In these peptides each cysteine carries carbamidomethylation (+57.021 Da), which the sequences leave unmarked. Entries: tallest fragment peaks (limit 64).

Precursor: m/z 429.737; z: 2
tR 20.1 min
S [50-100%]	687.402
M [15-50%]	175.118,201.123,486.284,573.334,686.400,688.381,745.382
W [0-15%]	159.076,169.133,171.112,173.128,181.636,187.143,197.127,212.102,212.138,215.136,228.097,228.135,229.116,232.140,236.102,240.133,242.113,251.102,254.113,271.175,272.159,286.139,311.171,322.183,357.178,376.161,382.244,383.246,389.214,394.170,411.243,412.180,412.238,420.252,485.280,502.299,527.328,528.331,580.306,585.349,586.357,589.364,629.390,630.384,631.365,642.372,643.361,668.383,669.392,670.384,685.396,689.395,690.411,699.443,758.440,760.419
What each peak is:
mz,ion
175.118,y(1) +R
389.214,y(3) +VD
502.299,y(4) +L
573.334,y(5) +A
745.382,y(7) +GD
171.112,b(2) +IG
286.139,b(3) +D
357.178,b(4) +A
Peptide matches:
- IGDALVDR: 0.99
PTMs: none
Elemental formula: C36H63N11O13
Theoretical neutral mass: 857.4607 Da
Bond coverage: 6 of 7
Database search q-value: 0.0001
From protein: Phospholipase D1 (SPO14, P36126)
Position in protein: 996-1003

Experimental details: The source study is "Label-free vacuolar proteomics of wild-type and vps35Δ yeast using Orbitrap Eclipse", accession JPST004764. The sample originates from Saccharomyces cerevisiae. Vacuole isolation from stationary-phase cells; digestion with the Preomics iST kit; label-free DDA on an Orbitrap Eclipse with FAIMS (-45/-65 V); Proteome Discoverer search against UniProt yeast, 1% FDR. Sample details: strain: BY4741; material: isolated vacuoles; genotype: vps35 deletion; time: stationary phase. Enzyme used for proteolysis: trypsin. Data were collected with HCD fragmentation on Orbitrap Eclipse.